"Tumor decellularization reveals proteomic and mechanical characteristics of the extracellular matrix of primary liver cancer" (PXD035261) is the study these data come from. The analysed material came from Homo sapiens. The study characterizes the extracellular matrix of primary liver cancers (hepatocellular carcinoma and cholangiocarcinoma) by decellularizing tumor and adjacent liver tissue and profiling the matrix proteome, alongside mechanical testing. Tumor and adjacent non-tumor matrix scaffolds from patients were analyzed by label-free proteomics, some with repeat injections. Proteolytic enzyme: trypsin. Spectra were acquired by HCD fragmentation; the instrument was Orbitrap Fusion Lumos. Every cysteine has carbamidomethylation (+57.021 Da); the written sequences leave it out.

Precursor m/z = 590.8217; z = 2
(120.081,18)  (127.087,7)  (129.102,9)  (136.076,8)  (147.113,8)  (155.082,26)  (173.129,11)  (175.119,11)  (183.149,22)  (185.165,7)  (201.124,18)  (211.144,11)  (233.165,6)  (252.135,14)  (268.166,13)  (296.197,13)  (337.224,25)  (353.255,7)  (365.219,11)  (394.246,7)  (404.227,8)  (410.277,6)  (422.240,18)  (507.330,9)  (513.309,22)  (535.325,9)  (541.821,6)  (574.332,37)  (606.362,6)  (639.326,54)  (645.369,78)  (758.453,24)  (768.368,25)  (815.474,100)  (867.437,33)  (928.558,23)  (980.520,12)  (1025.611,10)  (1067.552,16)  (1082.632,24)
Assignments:
175.119  y(1) +R
639.326  y(5)
768.368  y(6) +E
867.437  y(7) +V
980.520  y(8) +I
1067.552  y(9) +S
201.124  b(2) +IS
296.197  b(3)-H2O
173.129  a(2)
120.081  imm F
136.076  imm Y
Putative peptide: ISIVEPGYFR - secure
PTMs: none | Error: +0.0 ppm | Share of listed intensity explained: 28% | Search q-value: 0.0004 | Neutral mass: 1179.629 Da | Order taken from the database: P6-F9